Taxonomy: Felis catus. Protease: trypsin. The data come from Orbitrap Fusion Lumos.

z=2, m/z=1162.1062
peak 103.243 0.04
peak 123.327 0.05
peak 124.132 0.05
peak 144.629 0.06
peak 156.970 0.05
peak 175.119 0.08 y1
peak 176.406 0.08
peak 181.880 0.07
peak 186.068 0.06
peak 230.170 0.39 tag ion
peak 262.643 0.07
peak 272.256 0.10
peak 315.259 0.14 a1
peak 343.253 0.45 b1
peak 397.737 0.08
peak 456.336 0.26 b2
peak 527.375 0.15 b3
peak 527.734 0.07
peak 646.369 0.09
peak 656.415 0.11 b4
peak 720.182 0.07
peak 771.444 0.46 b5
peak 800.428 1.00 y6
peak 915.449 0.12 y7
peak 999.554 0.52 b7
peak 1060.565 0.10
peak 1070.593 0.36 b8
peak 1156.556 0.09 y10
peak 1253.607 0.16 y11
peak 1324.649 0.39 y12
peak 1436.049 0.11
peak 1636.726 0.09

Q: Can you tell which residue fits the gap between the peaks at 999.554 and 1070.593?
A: The spacing comes out at 71.039. That corresponds to alanine (A), residue mass 71.037.

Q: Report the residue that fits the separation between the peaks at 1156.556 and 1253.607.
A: Measured gap 97.051 versus residue mass 97.053: a match to proline (P).

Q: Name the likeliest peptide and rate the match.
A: {"[+229.1629]-LLAEDLDAPGSPN[+0.9840]SYIVYR": "secure"}

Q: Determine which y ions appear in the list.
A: y1, y6, y7, y10, y11 and y12.

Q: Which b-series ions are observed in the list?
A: b1, b2, b3, b4, b5, b7 and b8.

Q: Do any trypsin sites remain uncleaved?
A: None were missed.